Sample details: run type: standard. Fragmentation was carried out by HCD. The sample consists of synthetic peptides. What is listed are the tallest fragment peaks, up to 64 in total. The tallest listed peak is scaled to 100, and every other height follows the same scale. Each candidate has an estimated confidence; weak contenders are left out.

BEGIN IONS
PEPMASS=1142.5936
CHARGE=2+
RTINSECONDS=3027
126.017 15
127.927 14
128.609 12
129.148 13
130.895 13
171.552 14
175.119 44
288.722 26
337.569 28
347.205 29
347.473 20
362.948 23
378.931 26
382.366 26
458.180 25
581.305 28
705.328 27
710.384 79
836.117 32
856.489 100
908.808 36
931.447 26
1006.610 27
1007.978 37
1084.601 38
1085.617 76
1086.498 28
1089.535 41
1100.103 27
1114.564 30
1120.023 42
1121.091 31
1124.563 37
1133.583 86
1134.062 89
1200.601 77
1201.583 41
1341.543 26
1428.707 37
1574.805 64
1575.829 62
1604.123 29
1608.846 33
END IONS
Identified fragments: y1 +R (175.119), y3 +TA (347.205), y8 (856.489), y10 +LD (1084.601), y14 (1574.805), b6 (710.384), b10 (1200.601), b12 +LD (1428.707), precursor-H2O²⁺ (1133.583)
ID: LREPVDEVFDLDLAVPETAR
Match confidence: 90%
Other candidates: none close
Modified residues: none
Theoretical neutral mass: 2283.1747 Da
Share of listed intensity explained: 34%
Backbone bonds with an ion: 5 of 19
Measured neutral mass: 2283.173 Da
Stretches of unproven order: L1-D6, E7-D10, L11-D12, L13-E17, T18-A19